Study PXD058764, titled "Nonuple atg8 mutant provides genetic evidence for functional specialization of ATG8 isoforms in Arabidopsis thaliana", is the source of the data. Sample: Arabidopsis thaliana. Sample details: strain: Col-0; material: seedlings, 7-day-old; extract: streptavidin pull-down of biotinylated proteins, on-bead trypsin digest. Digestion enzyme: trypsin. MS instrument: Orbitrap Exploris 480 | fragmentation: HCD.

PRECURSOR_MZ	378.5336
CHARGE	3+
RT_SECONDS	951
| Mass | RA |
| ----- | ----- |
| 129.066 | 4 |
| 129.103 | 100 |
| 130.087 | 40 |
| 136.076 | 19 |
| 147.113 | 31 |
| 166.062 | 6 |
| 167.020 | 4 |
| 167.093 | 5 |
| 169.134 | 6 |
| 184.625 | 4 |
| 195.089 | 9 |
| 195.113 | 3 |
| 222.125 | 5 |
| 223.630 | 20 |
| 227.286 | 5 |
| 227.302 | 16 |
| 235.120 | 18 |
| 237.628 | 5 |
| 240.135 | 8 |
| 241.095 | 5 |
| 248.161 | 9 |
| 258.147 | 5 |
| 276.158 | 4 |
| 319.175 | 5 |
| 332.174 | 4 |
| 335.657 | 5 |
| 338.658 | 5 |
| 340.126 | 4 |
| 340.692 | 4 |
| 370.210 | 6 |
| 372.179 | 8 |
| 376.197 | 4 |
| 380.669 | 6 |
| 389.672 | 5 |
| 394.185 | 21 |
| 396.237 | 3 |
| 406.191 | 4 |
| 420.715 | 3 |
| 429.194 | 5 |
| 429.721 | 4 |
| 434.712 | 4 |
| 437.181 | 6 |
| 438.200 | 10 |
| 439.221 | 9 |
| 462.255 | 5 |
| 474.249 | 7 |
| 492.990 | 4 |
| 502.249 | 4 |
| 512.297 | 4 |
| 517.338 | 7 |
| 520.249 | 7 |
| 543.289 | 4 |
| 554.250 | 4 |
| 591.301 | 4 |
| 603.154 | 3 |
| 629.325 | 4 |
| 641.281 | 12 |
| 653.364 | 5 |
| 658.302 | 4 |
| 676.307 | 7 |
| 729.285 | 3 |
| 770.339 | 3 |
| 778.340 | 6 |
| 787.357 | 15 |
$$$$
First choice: RKEEEDVTK - fairly high, 90%
Elemental formula: C46H80N14O19; Monoisotopic mass: 1132.5724 Da; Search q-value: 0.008; Order not shown by the fragments: R1-E4
Annotated peaks: {"129.103": "y1-H2O", "130.087": "y1-NH3", "147.113": "y1", "248.161": "y2", "394.185": "b6++", "396.237": "b3-H2O", "434.712": "b7-H2O++", "462.255": "y4", "543.289": "b4", "591.301": "y5", "770.339": "b6-NH3", "787.357": "b6"}